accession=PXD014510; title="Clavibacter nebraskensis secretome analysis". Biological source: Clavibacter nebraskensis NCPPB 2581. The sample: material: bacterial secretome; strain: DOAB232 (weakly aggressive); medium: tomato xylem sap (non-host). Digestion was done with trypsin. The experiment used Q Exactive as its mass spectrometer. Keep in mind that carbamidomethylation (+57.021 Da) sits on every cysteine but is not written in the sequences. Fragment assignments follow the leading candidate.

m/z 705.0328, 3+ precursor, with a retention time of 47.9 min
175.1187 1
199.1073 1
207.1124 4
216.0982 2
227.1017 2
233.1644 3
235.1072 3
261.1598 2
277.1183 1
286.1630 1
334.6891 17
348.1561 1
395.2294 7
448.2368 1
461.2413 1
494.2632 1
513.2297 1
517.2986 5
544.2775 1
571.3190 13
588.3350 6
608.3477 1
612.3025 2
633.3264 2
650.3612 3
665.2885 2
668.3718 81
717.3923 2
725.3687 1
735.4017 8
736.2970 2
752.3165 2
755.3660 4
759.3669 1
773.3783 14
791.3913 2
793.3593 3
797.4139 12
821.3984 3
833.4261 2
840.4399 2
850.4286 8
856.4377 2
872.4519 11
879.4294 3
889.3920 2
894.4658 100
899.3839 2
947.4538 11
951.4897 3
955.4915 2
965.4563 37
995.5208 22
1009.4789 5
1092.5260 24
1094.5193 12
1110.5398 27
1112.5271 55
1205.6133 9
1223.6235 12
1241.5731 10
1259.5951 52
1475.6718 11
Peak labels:
ion	m/z
y8+	894.4658
y6+	668.3718
y10+	1110.5398
y10-H2O+	1092.5260
y9+	995.5208
y6++	334.6891
b8-H2O+	773.3783
y5+	571.3190
y11+	1223.6235
y7+	797.4139
b9-H2O+	872.4519
y11-H2O+	1205.6133
a2+	233.1644
y6-H2O+	650.3612
b6+	633.3264
b8+	791.3913
b2+	261.1598
int PE	227.1017
b5-H2O+	544.2775
b4+	461.2413
y5++	286.1630
y1+	175.1187
int FE	277.1183
int FEA	348.1561
int PPAID	494.2632
int TP	199.1073
Putative peptide: LFEATAGTVIDTPEPPAIDR 99%
Modifications: none | Theoretical neutral mass: 2112.0739 Da | Explained intensity: 57% | Bond coverage: 12 of 19 | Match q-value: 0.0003 | Measured neutral mass: 2112.077 Da